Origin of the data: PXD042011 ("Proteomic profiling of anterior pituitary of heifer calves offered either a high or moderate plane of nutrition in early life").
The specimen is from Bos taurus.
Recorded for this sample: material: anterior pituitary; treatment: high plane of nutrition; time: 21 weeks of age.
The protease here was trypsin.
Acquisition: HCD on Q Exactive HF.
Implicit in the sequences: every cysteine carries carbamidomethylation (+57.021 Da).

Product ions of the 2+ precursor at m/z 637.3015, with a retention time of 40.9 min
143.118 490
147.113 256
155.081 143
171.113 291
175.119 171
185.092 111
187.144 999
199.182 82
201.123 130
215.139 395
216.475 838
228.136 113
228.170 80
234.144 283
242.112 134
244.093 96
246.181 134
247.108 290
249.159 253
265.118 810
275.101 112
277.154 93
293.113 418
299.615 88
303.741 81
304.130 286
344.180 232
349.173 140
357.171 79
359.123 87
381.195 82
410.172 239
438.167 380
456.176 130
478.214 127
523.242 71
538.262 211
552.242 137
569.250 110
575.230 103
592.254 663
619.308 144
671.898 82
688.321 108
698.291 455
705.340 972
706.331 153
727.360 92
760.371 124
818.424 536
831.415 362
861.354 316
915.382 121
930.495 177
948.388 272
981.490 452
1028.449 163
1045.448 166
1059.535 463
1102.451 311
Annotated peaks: 705.340 is y6; 265.118 is a2; 592.254 is y5; 818.424 is y7; 981.490 is y8; 293.113 is b2; 438.167 is b3-H2O; 234.144 is y2; 147.113 is y1; 349.173 is y3; 456.176 is b3; 478.214 is y4; 275.101 is b2-H2O; 575.230 is y5-NH3
Candidates, best first:
- EYYLINEDSK - 0.99
Error: +0.8 ppm; Bonds covered: 8 of 9; From protein: FRAS1-related extracellular matrix protein 2 (FREM2, F1MFH3); Stretches of unproven order: E1-Y2